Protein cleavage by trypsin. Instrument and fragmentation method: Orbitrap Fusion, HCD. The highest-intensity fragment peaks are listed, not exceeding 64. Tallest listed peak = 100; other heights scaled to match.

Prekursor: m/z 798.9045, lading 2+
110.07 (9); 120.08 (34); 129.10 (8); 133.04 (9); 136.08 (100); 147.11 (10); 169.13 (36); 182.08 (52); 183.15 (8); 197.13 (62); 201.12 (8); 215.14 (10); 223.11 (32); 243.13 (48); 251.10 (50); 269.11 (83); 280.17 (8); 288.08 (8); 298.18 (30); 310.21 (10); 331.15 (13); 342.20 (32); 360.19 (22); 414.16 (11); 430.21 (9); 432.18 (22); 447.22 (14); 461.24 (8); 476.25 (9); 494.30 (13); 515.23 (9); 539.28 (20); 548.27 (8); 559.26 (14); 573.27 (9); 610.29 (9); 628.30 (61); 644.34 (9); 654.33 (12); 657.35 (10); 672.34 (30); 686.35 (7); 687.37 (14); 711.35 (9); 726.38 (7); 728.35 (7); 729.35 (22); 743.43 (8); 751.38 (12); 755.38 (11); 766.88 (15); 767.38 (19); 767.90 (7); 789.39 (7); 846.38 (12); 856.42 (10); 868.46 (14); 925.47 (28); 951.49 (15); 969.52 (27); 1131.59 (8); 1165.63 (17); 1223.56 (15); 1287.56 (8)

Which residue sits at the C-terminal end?
It is tyrosine (Y).

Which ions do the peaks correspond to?
y_1 +Y 182.08
y_2 +S 269.11
y_3 +Y 432.18
y_5 +PV 628.30
y_6 +T 729.35
y_8 +PV 925.47
b_2 +LE 243.13
b_3 +V 342.20
b_6 +LGC(cam) 672.34
b_8 +PV 868.46
b_9 +T 969.52
b_11 +PV 1165.63
y_2-H2O 251.10
y_3-H2O 414.16
y_5-H2O 610.29
b_5-H2O 494.30
b_6-H2O 654.33
b_7-H2O 751.38
b_9-H2O 951.49
a_2 215.14
int PV-CO 169.13
int PV 197.13
int VT 201.12
int PVT-H2O 280.17
int PVT 298.18
int LGC(cam) 331.15
int PVY 360.19
int VLGC(cam) 430.21
int PVYS 447.22
int TPVY 461.24
imm. C(cam) 133.04
imm. Y 136.08

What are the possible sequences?
LEVLGC(cam)PVTPVYSY
Assignment confidence: 99%

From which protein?
Adipocyte enhancer-binding protein 1 (Aebp1, A2RUV9), residues 527 to 540.

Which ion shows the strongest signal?
The peak at m/z 136.08 is the ion imm. Y, which here means the immonium ion of tyrosine.